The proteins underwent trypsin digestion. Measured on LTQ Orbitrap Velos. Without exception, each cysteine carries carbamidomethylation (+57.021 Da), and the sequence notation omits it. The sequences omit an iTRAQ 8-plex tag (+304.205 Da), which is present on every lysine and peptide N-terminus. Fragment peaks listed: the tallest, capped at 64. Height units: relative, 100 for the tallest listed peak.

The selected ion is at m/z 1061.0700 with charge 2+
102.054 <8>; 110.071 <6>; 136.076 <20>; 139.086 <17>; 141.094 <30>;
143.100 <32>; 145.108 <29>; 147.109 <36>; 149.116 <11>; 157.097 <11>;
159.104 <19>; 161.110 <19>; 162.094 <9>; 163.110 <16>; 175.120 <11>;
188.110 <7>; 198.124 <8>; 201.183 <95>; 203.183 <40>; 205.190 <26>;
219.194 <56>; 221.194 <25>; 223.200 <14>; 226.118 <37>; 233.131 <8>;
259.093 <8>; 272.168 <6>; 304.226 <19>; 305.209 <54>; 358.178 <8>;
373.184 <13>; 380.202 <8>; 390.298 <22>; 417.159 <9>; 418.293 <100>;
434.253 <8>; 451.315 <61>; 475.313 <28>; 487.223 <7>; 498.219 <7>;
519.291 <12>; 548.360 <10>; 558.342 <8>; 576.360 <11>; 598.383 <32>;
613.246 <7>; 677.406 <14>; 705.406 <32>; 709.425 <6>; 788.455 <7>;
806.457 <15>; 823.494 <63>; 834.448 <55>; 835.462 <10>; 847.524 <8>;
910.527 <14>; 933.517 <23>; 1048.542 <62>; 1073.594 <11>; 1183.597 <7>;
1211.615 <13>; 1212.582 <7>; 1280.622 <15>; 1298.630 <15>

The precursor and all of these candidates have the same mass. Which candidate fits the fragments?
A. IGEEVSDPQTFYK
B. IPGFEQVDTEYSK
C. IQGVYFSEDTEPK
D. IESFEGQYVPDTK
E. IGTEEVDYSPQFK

Which one? E, IGTEEVDYSPQFK. Compare the matched b and y ions: 3 for A, 2 for B, 4 for C, 2 for D and 14 for E.

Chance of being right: 99%
Peak assignments:
418.293	b1
823.494	y4
1048.542	b7
451.315	y1
834.448	b5
305.209	intact tag
226.118	int(PQ)
598.383	y2
705.406	b4
475.313	b2
933.517	b6
390.298	a1
136.076	imm. Y
806.457	y4-NH3
1298.630	b9
1280.622	b9-H2O
677.406	a4
910.527	y5
373.184	int(PQF)
1211.615	b8
576.360	b3
1073.594	y6
548.360	a3
417.159	int(GTEE)
198.124	int(PQ-CO)
102.054	imm. E
259.093	int(EE)
709.425	y3-NH3